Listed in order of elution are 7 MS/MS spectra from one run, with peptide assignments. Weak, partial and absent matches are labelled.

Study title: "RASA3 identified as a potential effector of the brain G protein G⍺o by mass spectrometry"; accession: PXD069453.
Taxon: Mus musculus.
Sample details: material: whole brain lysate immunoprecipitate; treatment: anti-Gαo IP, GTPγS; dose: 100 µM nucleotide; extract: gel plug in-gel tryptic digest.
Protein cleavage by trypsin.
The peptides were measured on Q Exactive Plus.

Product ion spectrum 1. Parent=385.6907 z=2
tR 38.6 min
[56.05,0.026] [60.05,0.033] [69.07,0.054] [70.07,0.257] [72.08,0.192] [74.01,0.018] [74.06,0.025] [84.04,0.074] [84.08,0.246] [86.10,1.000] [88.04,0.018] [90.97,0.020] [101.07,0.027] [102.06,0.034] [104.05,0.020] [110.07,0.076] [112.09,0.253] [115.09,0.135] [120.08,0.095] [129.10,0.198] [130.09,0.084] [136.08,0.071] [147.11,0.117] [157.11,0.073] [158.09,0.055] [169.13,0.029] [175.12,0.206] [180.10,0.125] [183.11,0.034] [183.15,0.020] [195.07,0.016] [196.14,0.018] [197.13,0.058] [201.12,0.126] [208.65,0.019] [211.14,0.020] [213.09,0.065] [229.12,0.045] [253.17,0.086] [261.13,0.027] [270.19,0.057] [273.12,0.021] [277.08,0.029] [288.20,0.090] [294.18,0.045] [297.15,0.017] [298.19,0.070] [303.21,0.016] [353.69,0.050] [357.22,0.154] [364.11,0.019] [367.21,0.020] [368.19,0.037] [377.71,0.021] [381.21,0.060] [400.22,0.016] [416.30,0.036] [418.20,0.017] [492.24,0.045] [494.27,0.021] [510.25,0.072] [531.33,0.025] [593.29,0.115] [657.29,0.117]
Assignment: not identified

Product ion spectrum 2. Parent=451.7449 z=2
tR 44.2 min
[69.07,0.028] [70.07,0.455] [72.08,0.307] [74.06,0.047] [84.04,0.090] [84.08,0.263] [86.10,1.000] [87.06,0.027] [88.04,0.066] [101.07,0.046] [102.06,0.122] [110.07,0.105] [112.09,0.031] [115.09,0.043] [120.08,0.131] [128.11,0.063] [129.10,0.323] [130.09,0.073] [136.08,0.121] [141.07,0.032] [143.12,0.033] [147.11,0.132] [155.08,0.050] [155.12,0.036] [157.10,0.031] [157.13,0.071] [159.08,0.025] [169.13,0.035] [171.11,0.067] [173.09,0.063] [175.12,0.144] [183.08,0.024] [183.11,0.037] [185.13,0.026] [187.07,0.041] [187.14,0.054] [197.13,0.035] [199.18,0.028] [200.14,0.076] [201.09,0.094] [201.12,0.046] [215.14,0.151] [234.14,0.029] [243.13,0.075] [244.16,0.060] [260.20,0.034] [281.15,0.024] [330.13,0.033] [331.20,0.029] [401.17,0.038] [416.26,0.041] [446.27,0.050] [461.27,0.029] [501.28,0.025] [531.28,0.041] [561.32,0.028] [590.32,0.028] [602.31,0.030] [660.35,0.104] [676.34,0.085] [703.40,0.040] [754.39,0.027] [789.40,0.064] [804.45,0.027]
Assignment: IEAEEAIK, probability 45%; other, probability 55%
Interpreted peaks:
[69.07,0.028] [unassigned] [70.07,0.455] [unassigned] [72.08,0.307] [unassigned] [74.06,0.047] [unassigned] [84.04,0.090] [imm(E-H2O)] [84.08,0.263] [imm(K-NH3)] [86.10,1.000] [imm(L/I)] [87.06,0.027] [unassigned] [88.04,0.066] [unassigned] [101.07,0.046] [unassigned] [102.06,0.122] [imm(E)] [110.07,0.105] [unassigned] [112.09,0.031] [unassigned] [115.09,0.043] [unassigned] [120.08,0.131] [unassigned] [128.11,0.063] [unassigned] [129.10,0.323] [y1-H2O] [130.09,0.073] [y1-NH3] [136.08,0.121] [unassigned] [141.07,0.032] [unassigned] [143.12,0.033] [unassigned] [147.11,0.132] [y1] [155.08,0.050] [unassigned] [155.12,0.036] [unassigned] [157.10,0.031] [unassigned] [157.13,0.071] [unassigned] [159.08,0.025] [unassigned] [169.13,0.035] [unassigned] [171.11,0.067] [unassigned] [173.09,0.063] [unassigned] [175.12,0.144] [unassigned] [183.08,0.024] [unassigned] [183.11,0.037] [unassigned] [185.13,0.026] [unassigned] [187.07,0.041] [unassigned] [187.14,0.054] [unassigned] [197.13,0.035] [unassigned] [199.18,0.028] [unassigned] [200.14,0.076] [unassigned] [201.09,0.094] [unassigned] [201.12,0.046] [unassigned] [215.14,0.151] [a2] [234.14,0.029] [unassigned] [243.13,0.075] [b2] [244.16,0.060] [unassigned] [260.20,0.034] [y2] [281.15,0.024] [unassigned] [330.13,0.033] [internal EAE] [331.20,0.029] [unassigned] [401.17,0.038] [internal AEEA] [416.26,0.041] [unassigned] [446.27,0.050] [unassigned] [461.27,0.029] [unassigned] [501.28,0.025] [unassigned] [531.28,0.041] [unassigned] [561.32,0.028] [unassigned] [590.32,0.028] [unassigned] [602.31,0.030] [unassigned] [660.35,0.104] [y6] [676.34,0.085] [unassigned] [703.40,0.040] [unassigned] [754.39,0.027] [unassigned] [789.40,0.064] [y7] [804.45,0.027] [unassigned]

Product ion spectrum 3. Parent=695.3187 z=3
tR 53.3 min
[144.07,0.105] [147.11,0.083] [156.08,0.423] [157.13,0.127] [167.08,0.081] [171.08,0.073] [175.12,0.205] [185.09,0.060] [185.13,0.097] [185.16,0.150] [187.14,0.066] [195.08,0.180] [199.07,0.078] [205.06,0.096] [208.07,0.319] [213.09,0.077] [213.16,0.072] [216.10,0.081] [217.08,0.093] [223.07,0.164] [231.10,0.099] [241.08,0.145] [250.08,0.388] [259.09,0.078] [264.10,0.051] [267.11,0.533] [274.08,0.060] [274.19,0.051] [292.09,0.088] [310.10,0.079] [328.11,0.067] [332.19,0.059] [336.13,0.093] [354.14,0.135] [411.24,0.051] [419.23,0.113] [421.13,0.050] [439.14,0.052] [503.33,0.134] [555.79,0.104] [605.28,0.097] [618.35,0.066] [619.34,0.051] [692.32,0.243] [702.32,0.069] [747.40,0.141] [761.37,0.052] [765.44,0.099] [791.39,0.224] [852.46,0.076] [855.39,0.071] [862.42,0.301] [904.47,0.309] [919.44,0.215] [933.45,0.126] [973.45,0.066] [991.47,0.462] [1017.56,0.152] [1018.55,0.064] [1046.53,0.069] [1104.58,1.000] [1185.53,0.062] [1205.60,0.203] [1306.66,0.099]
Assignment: none found

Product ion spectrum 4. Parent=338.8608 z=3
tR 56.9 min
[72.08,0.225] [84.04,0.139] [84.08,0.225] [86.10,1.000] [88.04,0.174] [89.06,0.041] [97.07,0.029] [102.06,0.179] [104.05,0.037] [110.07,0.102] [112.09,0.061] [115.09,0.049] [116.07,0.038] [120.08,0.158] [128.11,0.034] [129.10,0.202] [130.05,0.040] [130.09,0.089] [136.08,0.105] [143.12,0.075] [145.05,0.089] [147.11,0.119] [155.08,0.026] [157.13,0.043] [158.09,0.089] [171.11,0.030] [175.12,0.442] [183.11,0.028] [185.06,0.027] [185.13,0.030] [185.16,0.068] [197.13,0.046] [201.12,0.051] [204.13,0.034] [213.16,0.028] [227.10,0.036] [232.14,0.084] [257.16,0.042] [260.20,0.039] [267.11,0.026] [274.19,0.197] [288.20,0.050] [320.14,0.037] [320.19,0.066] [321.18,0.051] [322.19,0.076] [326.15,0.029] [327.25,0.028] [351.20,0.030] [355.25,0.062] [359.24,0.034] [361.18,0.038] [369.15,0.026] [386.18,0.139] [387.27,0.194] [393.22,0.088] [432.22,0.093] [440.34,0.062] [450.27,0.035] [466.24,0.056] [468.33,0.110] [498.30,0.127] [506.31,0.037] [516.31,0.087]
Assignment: DNRIELVR, probability 99%
Protein: Cell adhesion molecule 2 (Cadm2, Q8BLQ9)
Location: 74-81
Taxon: Mus musculus
Interpreted peaks:
[72.08,0.225] [imm(V)] [84.04,0.139] [imm(E-H2O)] [84.08,0.225] [unassigned] [86.10,1.000] [imm(L/I)] [88.04,0.174] [a1] [89.06,0.041] [unassigned] [97.07,0.029] [unassigned] [102.06,0.179] [imm(E)] [104.05,0.037] [unassigned] [110.07,0.102] [unassigned] [112.09,0.061] [imm(R-NH3)] [115.09,0.049] [unassigned] [116.07,0.038] [unassigned] [120.08,0.158] [unassigned] [128.11,0.034] [unassigned] [129.10,0.202] [unassigned] [130.05,0.040] [unassigned] [130.09,0.089] [unassigned] [136.08,0.105] [unassigned] [143.12,0.075] [unassigned] [145.05,0.089] [unassigned] [147.11,0.119] [unassigned] [155.08,0.026] [unassigned] [157.13,0.043] [unassigned] [158.09,0.089] [y1-NH3] [171.11,0.030] [unassigned] [175.12,0.442] [y1] [183.11,0.028] [unassigned] [185.06,0.027] [unassigned] [185.13,0.030] [unassigned] [185.16,0.068] [internal LV-CO] [197.13,0.046] [unassigned] [201.12,0.051] [unassigned] [204.13,0.034] [unassigned] [213.16,0.028] [internal LV] [227.10,0.036] [unassigned] [232.14,0.084] [unassigned] [257.16,0.042] [y2-NH3] [260.20,0.039] [unassigned] [267.11,0.026] [unassigned] [274.19,0.197] [y2] [288.20,0.050] [unassigned] [320.14,0.037] [unassigned] [320.19,0.066] [unassigned] [321.18,0.051] [unassigned] [322.19,0.076] [unassigned] [326.15,0.029] [unassigned] [327.25,0.028] [unassigned] [351.20,0.030] [unassigned] [355.25,0.062] [unassigned] [359.24,0.034] [unassigned] [361.18,0.038] [unassigned] [369.15,0.026] [b3-NH3] [386.18,0.139] [b3] [387.27,0.194] [y3] [393.22,0.088] [unassigned] [432.22,0.093] [unassigned] [440.34,0.062] [unassigned] [450.27,0.035] [y7²⁺] [466.24,0.056] [unassigned] [468.33,0.110] [unassigned] [498.30,0.127] [y4-H2O] [506.31,0.037] [unassigned] [516.31,0.087] [y4]

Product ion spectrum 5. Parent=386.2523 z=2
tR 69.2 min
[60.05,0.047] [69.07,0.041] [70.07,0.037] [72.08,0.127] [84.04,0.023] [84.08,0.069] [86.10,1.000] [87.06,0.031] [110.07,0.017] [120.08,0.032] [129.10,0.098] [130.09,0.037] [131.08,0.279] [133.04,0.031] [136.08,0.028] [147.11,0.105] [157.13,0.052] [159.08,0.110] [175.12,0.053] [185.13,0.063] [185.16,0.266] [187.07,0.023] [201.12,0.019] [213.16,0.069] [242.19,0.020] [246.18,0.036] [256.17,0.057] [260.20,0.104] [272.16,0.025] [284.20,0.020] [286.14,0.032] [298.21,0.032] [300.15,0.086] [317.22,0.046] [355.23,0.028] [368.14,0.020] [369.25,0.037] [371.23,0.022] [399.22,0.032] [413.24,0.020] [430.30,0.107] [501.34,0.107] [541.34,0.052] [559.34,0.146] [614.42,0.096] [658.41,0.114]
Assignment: IVEGILK, probability 95%
Protein: Elongin-B (Elob, P62869)
Location: 30-36
Taxon: Mus musculus
Interpreted peaks:
[60.05,0.047] [unassigned] [69.07,0.041] [unassigned] [70.07,0.037] [unassigned] [72.08,0.127] [imm(V)] [84.04,0.023] [imm(E-H2O)] [84.08,0.069] [imm(K-NH3)] [86.10,1.000] [imm(L/I)] [87.06,0.031] [unassigned] [110.07,0.017] [unassigned] [120.08,0.032] [unassigned] [129.10,0.098] [y1-H2O] [130.09,0.037] [y1-NH3] [131.08,0.279] [unassigned] [133.04,0.031] [unassigned] [136.08,0.028] [unassigned] [147.11,0.105] [y1] [157.13,0.052] [unassigned] [159.08,0.110] [unassigned] [175.12,0.053] [unassigned] [185.13,0.063] [unassigned] [185.16,0.266] [a2] [187.07,0.023] [internal EG] [201.12,0.019] [unassigned] [213.16,0.069] [b2] [242.19,0.020] [y2-H2O] [246.18,0.036] [unassigned] [256.17,0.057] [unassigned] [260.20,0.104] [y2] [272.16,0.025] [unassigned] [284.20,0.020] [internal GIL] [286.14,0.032] [internal VEG] [298.21,0.032] [unassigned] [300.15,0.086] [internal EGI] [317.22,0.046] [unassigned] [355.23,0.028] [unassigned] [368.14,0.020] [unassigned] [369.25,0.037] [unassigned] [371.23,0.022] [a4] [399.22,0.032] [b4] [413.24,0.020] [internal EGIL] [430.30,0.107] [y4] [501.34,0.107] [unassigned] [541.34,0.052] [y5-H2O] [559.34,0.146] [y5] [614.42,0.096] [unassigned] [658.41,0.114] [y6]
Another precursor seems to contribute: SALALAVK (2+, m/z 386.75): b2 159.08, y2 246.18, b3 272.16, y3 317.22, y5 501.34, y6 614.42

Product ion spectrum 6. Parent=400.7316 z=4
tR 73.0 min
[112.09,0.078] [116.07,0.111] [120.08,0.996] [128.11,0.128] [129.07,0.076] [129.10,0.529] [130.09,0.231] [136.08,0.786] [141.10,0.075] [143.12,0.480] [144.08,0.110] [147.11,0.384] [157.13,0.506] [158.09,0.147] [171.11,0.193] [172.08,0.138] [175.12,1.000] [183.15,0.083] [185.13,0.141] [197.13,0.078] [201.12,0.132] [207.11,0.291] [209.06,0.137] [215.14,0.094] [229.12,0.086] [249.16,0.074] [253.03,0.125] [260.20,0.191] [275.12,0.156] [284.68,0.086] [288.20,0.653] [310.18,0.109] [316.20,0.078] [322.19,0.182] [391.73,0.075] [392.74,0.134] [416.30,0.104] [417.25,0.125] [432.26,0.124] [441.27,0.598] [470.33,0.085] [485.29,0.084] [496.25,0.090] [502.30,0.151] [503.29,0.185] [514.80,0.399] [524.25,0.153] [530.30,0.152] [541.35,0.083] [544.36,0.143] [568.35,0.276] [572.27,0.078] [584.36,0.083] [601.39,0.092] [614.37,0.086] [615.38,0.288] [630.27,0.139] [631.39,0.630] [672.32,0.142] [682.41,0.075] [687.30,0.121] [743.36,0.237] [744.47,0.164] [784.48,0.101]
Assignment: LAGEKDELLSQIRK, probability 98%
Protein: Leucine-rich repeat flightless-interacting protein 2 (Lrrfip2, Q91WK0)
Location: 267-280
Taxon: Mus musculus
Interpreted peaks:
[112.09,0.078] [imm(R-NH3)] [116.07,0.111] [unassigned] [120.08,0.996] [unassigned] [128.11,0.128] [unassigned] [129.07,0.076] [unassigned] [129.10,0.529] [y1-H2O] [130.09,0.231] [y1-NH3] [136.08,0.786] [unassigned] [141.10,0.075] [unassigned] [143.12,0.480] [unassigned] [144.08,0.110] [unassigned] [147.11,0.384] [y1] [157.13,0.506] [a2] [158.09,0.147] [unassigned] [171.11,0.193] [unassigned] [172.08,0.138] [unassigned] [175.12,1.000] [unassigned] [183.15,0.083] [unassigned] [185.13,0.141] [b2] [197.13,0.078] [unassigned] [201.12,0.132] [unassigned] [207.11,0.291] [unassigned] [209.06,0.137] [unassigned] [215.14,0.094] [unassigned] [229.12,0.086] [unassigned] [249.16,0.074] [unassigned] [253.03,0.125] [unassigned] [260.20,0.191] [unassigned] [275.12,0.156] [unassigned] [284.68,0.086] [unassigned] [288.20,0.653] [unassigned] [310.18,0.109] [unassigned] [316.20,0.078] [y5²⁺] [322.19,0.182] [unassigned] [391.73,0.075] [unassigned] [392.74,0.134] [unassigned] [416.30,0.104] [unassigned] [417.25,0.125] [unassigned] [432.26,0.124] [unassigned] [441.27,0.598] [unassigned] [470.33,0.085] [unassigned] [485.29,0.084] [y8-NH3²⁺] [496.25,0.090] [unassigned] [502.30,0.151] [unassigned] [503.29,0.185] [unassigned] [514.80,0.399] [unassigned] [524.25,0.153] [unassigned] [530.30,0.152] [unassigned] [541.35,0.083] [unassigned] [544.36,0.143] [y4] [568.35,0.276] [unassigned] [572.27,0.078] [unassigned] [584.36,0.083] [unassigned] [601.39,0.092] [unassigned] [614.37,0.086] [y5-NH3] [615.38,0.288] [unassigned] [630.27,0.139] [unassigned] [631.39,0.630] [y5] [672.32,0.142] [unassigned] [682.41,0.075] [unassigned] [687.30,0.121] [unassigned] [743.36,0.237] [b7] [744.47,0.164] [y6] [784.48,0.101] [unassigned]

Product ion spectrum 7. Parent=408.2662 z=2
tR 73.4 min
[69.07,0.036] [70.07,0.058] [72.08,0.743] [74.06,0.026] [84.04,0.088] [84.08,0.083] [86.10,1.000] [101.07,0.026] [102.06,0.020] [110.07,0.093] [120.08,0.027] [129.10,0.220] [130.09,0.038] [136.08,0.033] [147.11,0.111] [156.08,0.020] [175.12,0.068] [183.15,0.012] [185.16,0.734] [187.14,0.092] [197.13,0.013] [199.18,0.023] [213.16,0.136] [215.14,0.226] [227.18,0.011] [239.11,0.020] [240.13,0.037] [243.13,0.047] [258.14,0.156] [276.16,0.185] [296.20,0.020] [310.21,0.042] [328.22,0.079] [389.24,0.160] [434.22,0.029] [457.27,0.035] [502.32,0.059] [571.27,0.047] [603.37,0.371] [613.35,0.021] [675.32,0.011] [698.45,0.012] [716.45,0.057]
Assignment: VITLIEK, probability 50%; VLTLIEK, probability 50%
Mass alone cannot separate the I and L versions.
Interpreted peaks, taking the likeliest candidate:
[69.07,0.036] [unassigned] [70.07,0.058] [unassigned] [72.08,0.743] [imm(V)] [74.06,0.026] [imm(T)] [84.04,0.088] [imm(E-H2O)] [84.08,0.083] [imm(K-NH3)] [86.10,1.000] [imm(L/I)] [101.07,0.026] [unassigned] [102.06,0.020] [imm(E)] [110.07,0.093] [unassigned] [120.08,0.027] [unassigned] [129.10,0.220] [y1-H2O] [130.09,0.038] [y1-NH3] [136.08,0.033] [unassigned] [147.11,0.111] [y1] [156.08,0.020] [unassigned] [175.12,0.068] [unassigned] [183.15,0.012] [unassigned] [185.16,0.734] [a2] [187.14,0.092] [internal IT-CO] [197.13,0.013] [internal IT-H2O] [199.18,0.023] [internal LI-CO] [213.16,0.136] [b2] [215.14,0.226] [internal IT] [227.18,0.011] [internal LI] [239.11,0.020] [unassigned] [240.13,0.037] [unassigned] [243.13,0.047] [internal IE] [258.14,0.156] [y2-H2O] [276.16,0.185] [y2] [296.20,0.020] [b3-H2O] [310.21,0.042] [internal ITL-H2O] [328.22,0.079] [internal ITL] [389.24,0.160] [y3] [434.22,0.029] [unassigned] [457.27,0.035] [internal TLIE] [502.32,0.059] [y4] [571.27,0.047] [unassigned] [603.37,0.371] [y5] [613.35,0.021] [unassigned] [675.32,0.011] [unassigned] [698.45,0.012] [y6-H2O] [716.45,0.057] [y6]